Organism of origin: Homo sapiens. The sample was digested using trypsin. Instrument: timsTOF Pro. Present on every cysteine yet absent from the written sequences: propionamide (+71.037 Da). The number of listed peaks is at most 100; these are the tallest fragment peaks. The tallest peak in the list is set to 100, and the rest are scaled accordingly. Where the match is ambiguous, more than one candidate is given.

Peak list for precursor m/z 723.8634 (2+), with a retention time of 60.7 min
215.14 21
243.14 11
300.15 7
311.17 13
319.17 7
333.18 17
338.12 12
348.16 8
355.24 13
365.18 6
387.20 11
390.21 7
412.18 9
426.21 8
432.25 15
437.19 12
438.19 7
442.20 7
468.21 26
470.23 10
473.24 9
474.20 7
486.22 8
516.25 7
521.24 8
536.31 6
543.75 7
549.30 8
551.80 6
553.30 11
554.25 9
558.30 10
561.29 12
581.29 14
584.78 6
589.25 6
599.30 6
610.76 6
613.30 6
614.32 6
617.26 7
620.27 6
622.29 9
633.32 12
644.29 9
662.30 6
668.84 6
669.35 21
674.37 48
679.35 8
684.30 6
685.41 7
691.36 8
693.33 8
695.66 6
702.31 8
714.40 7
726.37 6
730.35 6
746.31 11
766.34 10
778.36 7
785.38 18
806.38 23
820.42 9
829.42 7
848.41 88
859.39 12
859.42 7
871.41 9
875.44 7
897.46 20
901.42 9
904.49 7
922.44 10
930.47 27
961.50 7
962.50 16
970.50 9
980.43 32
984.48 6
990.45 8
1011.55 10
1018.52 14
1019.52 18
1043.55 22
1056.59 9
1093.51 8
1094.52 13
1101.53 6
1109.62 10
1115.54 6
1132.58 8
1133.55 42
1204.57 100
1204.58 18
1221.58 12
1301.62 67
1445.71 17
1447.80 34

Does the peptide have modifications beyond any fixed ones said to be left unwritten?
Nope.

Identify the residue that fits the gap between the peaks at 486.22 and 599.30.
A residue mass of 113.08, that of leucine or isoleucine (L/I), matches the observed gap of 113.08.

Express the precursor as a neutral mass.
1445.712 Da, calculated as (m/z − 1.00728) × 2.

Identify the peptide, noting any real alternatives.
1. EIADGLCLEVEGK - 99%

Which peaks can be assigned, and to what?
{"y7": 848.41, "y6": 674.37, "y10": 1133.55, "b5-18": 468.21, "a2": 215.14, "y11": 1204.58, "y3": 333.18, "y4": 432.25, "b6-18": 581.29, "y9": 1018.52, "y5": 561.29, "b2": 243.14, "b5": 486.22, "y8": 961.50, "internal CLEV": 516.25, "b6": 599.30, "y10-18": 1115.54}

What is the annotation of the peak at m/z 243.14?
The peak at m/z 243.14 is b2: the first 2 residues (EI), charge 1+.

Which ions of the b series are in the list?
b2, b5 and b6.